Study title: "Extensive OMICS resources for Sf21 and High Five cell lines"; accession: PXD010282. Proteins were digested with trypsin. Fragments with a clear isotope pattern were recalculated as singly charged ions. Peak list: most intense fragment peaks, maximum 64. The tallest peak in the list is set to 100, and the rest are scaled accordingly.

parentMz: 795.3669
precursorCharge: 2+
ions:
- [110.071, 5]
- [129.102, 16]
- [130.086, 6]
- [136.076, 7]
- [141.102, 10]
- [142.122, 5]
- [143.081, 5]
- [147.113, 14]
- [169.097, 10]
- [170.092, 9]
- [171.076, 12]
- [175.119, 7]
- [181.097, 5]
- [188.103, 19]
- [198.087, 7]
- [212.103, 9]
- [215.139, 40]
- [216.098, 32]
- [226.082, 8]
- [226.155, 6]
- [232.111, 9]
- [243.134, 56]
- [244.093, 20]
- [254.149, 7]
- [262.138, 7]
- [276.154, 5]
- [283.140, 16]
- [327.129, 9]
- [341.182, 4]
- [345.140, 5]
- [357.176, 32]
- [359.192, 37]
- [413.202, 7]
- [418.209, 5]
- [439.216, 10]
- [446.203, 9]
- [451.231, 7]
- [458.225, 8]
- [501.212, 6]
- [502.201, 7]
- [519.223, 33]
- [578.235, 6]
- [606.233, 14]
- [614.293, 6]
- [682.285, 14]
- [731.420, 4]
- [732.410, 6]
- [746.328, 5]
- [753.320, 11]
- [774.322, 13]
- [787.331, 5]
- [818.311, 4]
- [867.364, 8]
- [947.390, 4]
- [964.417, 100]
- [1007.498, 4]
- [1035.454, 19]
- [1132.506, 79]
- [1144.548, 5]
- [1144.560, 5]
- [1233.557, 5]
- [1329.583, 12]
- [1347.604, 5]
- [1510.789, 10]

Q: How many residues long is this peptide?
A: Its length is 14 residues.

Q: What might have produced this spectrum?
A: IENTPAPNAYC[Carbamidomethyl]PDK
How sure: near certain

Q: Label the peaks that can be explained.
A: 129.102 y1-H2O; 130.086 y1-NH3; 136.076 Imm-Y; 141.102 int PA-CO; 147.113 y1; 169.097 int PA; 188.103 int NT-CO; 198.087 int NT-H2O; 212.103 int PN; 215.139 a2; 216.098 int NT; 226.082 int EN-H2O; 243.134 b2; 244.093 int EN; 262.138 y2; 283.140 int APN; 327.129 int ENT-H2O; 341.182 y3-H2O; 345.140 int ENT; 357.176 b3; 359.192 y3; 446.203 int PNAY; 451.231 int PAPNA; 458.225 b4; 501.212 y4-H2O; 519.223 y4; 606.233 int PNAYC[Carbamidomethyl]; 614.293 int PAPNAY; 682.285 y5; 753.320 y6; 867.364 y7; 947.390 y8-NH3; 964.417 y8; 1035.454 y9; 1132.506 y10; 1233.557 y11; 1329.583 y12-H2O; 1347.604 y12

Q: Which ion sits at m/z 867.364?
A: The ion observed at m/z 867.364 is y7. It represents the last 7 residues (NAYCPDK), charge 1+.

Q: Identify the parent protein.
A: LOW QUALITY PROTEIN: uncharacterized protein LOC118263403 (LOC118263403, A0A9R0EFU1, Spodoptera frugiperda), residues 510 to 523 (shared; other genes: 2).

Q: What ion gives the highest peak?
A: The peak at m/z 964.417 is assigned to y8, which represents the last 8 residues (PNAYCPDK), charge 1+.